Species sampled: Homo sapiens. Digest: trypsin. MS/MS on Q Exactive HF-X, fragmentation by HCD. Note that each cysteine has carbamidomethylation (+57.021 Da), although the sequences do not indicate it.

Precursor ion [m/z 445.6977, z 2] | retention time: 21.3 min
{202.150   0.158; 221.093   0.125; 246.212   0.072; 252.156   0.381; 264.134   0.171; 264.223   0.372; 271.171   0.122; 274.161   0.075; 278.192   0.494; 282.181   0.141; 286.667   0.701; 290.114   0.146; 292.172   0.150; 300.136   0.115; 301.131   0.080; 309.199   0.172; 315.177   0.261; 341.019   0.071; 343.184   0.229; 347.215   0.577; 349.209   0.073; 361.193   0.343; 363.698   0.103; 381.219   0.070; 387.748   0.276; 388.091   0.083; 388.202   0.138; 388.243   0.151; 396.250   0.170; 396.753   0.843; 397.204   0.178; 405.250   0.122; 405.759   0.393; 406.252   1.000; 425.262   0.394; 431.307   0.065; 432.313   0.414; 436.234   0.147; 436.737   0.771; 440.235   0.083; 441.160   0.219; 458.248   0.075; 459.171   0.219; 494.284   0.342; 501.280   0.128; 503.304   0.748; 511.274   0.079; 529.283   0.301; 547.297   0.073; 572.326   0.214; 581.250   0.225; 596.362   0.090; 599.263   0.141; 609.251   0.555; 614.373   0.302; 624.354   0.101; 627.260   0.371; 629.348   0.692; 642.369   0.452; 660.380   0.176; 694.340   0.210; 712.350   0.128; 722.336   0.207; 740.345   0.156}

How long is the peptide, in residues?
7 residues long.

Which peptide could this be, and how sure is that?
YGS[Phospho]PPQR[Label:13C(6)] - 0.99

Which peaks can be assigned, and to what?
b2 (221.093), y4++ (252.156), y5-H3PO4++ (286.667), b3-H3PO4 (290.114), y2-NH3 (292.172), y2 (309.199), y6-H3PO4++ (315.177), b3 (388.091), y3-H2O (388.243), y3 (406.252), y4 (503.304), y5-H3PO4 (572.326), y6-H3PO4 (629.348)

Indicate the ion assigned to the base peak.
The ion y3 gives the peak at m/z 406.252; it corresponds to the last 3 residues (PQR), charge 1+.

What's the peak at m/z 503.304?
m/z 503.304 is assigned as y4, that is, the last 4 residues (PPQR), charge 1+.

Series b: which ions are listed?
b2 and b3.